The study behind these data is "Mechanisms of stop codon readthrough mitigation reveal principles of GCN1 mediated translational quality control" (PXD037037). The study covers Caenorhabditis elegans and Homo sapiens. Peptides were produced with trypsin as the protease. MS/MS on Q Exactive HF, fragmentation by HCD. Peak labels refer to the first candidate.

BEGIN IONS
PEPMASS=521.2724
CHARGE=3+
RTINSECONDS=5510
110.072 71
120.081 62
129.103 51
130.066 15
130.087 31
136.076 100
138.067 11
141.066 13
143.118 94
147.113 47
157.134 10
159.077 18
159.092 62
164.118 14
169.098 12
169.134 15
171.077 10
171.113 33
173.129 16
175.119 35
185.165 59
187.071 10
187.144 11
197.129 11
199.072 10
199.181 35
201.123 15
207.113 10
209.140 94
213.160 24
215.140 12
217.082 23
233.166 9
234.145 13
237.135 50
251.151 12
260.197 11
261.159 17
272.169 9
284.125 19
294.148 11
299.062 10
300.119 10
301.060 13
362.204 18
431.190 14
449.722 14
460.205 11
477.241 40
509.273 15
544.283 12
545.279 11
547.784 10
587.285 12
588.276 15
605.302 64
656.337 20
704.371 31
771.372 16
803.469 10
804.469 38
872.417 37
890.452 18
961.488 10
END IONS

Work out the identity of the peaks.
159.092 [Imm-W] | 175.119 [y1] | 185.165 [a2] | 213.160 [b2] | 294.148 [y5-H2O^2] | 431.190 [internal QSQS] | 477.241 [y4] | 587.285 [y5-H2O] | 588.276 [y5-NH3] | 605.302 [y5] | 704.371 [y6] | 890.452 [y7] | 961.488 [y8]

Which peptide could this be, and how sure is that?
VITDTAAWVQSQSR (0.99)
Probable co-eluting peptide: AVTDFFGASK/2 at m/z 521.76, with 147.113 [y1] | 171.113 [b2] | 234.145 [y2] | 362.204 [y4] | 509.273 [y5] | 656.337 [y6] | 771.372 [y7] | 872.417 [y8]